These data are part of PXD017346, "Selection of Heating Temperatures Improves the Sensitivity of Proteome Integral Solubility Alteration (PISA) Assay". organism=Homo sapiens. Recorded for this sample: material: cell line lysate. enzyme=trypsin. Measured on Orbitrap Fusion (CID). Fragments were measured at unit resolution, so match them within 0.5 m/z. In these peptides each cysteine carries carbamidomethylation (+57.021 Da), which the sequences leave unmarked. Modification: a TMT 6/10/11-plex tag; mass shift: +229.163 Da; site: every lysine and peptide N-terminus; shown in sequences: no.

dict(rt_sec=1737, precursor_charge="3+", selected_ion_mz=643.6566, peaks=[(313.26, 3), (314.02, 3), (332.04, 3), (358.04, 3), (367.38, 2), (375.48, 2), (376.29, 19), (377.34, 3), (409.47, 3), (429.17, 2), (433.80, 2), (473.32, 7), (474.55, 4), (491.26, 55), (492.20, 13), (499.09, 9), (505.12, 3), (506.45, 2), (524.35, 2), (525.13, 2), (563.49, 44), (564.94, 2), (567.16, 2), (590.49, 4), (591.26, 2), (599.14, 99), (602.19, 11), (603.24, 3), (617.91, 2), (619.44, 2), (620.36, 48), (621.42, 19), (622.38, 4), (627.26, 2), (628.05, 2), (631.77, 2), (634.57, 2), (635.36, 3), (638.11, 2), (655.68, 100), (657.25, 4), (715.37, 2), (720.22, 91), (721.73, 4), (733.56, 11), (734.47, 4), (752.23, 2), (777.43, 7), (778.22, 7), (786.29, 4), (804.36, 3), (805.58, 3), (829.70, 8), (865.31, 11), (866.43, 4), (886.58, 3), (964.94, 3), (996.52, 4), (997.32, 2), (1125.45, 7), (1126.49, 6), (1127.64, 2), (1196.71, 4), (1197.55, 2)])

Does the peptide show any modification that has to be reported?
Yes. What should be reported: oxidation on M2.

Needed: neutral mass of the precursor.
1927.948 Da, found by subtracting 1.00728 from the m/z and multiplying the difference by 3.

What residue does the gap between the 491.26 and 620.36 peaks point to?
Difference 129.10, in line with glutamate (E) (residue mass 129.04).

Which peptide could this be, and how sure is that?
QM(+15.99)SCLMEALEDK (99%)

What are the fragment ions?
376.29  y1
377.34  y1 isotope
473.32  y2-H2O
491.26  y2
492.20  y2 isotope
499.09  b6++
563.49  b7++
599.14  b8++
602.19  y3-H2O
603.24  y3-H2O isotope
620.36  y3
621.42  y3 isotope
655.68  b9++
715.37  y4-H2O
720.22  b10++
733.56  y4
734.47  y4 isotope
804.36  y5
865.31  b5
866.43  b5 isotope
996.52  b6
997.32  b6 isotope
1125.45  b7
1126.49  b7 isotope
1196.71  b8
1197.55  b8 isotope

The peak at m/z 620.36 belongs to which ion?
The signal at m/z 620.36 corresponds to y3, namely the last 3 residues (EDK), charge 1+.